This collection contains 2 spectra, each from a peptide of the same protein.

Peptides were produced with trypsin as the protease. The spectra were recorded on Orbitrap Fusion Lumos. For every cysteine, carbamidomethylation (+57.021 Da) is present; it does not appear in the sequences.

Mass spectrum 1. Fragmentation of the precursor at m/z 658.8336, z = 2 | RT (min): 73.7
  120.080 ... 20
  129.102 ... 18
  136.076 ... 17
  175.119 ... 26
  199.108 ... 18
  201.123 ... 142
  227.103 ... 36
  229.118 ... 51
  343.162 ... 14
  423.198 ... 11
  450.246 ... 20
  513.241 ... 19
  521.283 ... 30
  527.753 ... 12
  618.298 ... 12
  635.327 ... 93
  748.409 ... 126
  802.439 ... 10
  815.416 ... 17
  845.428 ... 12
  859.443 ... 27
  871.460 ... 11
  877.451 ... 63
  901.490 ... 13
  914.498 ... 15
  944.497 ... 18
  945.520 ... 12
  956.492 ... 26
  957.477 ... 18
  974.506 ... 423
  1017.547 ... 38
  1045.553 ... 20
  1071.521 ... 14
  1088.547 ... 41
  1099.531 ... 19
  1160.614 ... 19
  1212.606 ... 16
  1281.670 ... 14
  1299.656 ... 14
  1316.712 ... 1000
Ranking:
1) DLNPEINAFQR | 0.99
Peaks accounted for: immonium F (120.08); y1 (175.12); internal-PE-CO (199.11); a2 (201.12); internal-PE (227.10); b2 (229.12); b3 (343.16); y3 (450.25); y4 (521.28); y5-NH3 (618.30); y5 (635.33); y6 (748.41); y7-H2O (859.44); y7 (877.45); y8-H2O (956.49); y8-NH3 (957.48); y8 (974.51); y9-NH3 (1071.52); y9 (1088.55)

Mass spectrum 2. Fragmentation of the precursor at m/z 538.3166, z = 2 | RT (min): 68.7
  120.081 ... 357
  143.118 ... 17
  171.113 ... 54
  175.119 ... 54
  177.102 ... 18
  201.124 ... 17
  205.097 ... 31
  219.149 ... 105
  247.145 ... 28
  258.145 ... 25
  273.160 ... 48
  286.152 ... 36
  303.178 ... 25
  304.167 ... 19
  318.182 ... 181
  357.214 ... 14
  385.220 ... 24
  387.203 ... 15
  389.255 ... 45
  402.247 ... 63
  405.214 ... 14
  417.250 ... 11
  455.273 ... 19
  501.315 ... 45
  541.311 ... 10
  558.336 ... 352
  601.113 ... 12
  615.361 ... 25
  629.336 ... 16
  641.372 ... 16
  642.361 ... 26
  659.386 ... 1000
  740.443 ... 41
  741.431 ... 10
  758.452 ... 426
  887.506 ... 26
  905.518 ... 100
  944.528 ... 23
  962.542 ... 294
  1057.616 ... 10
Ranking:
1) LGFVTGVVQR | 0.99
Peaks accounted for: immonium F (120.08); a2 (143.12); b2 (171.11); y1 (175.12); internal-GF-CO (177.10); internal-VT (201.12); internal-GF (205.10); internal-FV-CO (219.15); internal-FV (247.15); internal-VTG (258.15); y2-NH3 (286.15); y2 (303.18); internal-GFV (304.17); b3 (318.18); internal-VTGV (357.21); y3-NH3 (385.22); a4 (389.26); y3 (402.25); internal-GFVT (405.21); b4 (417.25); y4 (501.32); y5-NH3 (541.31); y5 (558.34); y6-H2O (641.37); y6-NH3 (642.36); y6 (659.39); y7-H2O (740.44); y7-NH3 (741.43); y7 (758.45); y8-H2O (887.51); y8 (905.52); y9-H2O (944.53); y9 (962.54)

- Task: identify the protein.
  V-type proton ATPase subunit a (g.13599, A0A1B6GIJ6, Cuerna arida).

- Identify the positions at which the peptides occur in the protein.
  DLNPEINAFQR (39-49), LGFVTGVVQR (182-191).

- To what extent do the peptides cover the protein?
  21 of 272 amino acid residues (8%).